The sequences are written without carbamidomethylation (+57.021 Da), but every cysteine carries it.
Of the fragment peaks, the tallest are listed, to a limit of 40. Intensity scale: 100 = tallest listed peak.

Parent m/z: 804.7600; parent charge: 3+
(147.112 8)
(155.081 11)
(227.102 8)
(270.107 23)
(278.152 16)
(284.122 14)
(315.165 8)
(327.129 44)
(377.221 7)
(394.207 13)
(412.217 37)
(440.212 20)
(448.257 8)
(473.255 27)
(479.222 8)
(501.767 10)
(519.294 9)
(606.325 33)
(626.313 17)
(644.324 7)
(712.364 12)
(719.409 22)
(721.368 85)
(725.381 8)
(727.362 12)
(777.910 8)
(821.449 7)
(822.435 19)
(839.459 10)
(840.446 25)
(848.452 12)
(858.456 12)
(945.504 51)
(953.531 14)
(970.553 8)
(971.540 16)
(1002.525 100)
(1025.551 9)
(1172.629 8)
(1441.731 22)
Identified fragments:
  147.112 y(1) +K
  278.152 y(2) +M
  377.221 y(3) +V
  448.257 y(4) +A
  519.294 y(5) +A
  606.325 y(6) +S
  719.409 y(7) +I
  848.452 y(8) +E
  945.504 y(9) +P
  473.255 y(9)²⁺
  1002.525 y(10) +G
  501.767 y(10)²⁺
  1172.629 y(12) +GI
  1441.731 y(15) +PGD
  721.368 y(15)²⁺
  777.910 y(16)²⁺ +I
  315.165 b(4)
  644.324 b(7) +Q(+0.98)TV
  858.456 b(9) +TL
  971.540 b(10) +I
  712.364 y(15)-H2O²⁺
  626.313 b(7)-H2O
  727.362 b(8)-H2O
  840.446 b(9)-H2O
  953.531 b(10)-H2O
  155.081 PG internal
  227.102 PE internal
  270.107 PGD internal
  284.122 GPE internal
  327.129 PGDG internal
  440.212 PGDGI internal
Best hit: TGGVQ(+0.98)TVTLIPGDGIGPEISAAVMK, firm
Mods: deamidation on Q5
Mass error: -1.5 ppm
Backbone bonds with an ion: 15 of 24
Measured neutral mass: 2411.258 Da
Order taken from the database: T1-V4, Q5-V7, T8-L9, P11-D13, G14-I15

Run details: Derived from Homo sapiens. Fragmentation: HCD.